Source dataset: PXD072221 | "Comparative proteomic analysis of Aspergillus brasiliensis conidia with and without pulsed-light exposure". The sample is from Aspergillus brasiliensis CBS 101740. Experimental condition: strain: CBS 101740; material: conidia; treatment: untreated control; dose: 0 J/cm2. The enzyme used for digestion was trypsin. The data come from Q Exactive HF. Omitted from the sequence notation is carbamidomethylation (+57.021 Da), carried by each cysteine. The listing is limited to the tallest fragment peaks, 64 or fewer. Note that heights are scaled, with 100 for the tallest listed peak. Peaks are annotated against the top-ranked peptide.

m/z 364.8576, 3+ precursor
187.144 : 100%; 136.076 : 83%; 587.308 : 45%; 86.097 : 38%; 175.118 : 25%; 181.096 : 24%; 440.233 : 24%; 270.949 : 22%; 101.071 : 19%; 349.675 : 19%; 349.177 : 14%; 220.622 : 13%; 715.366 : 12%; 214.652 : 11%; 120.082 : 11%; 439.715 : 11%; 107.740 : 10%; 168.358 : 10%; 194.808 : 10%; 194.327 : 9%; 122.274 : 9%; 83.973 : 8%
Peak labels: imm L/I 86.097; imm Q 101.071; imm F 120.082; imm Y 136.076; y1 175.118; a2 187.144; y3++ 220.622; y5-NH3++ 349.675; y6++ 439.715; y3 440.233; y4 587.308; y5 715.366
Sequences that fit:
1. TLYQFHQR - secure, 99%
Modifications: none
Molecular formula: C50H73N15O13
Cleavages seen: 5 of 7
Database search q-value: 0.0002
Protein: Leukotriene A(4) hydrolase (ASPBRDRAFT_200201, A0A1L9U763)
Taxon: Aspergillus brasiliensis
Residues whose order the peaks leave open: T1-L2, H6-Q7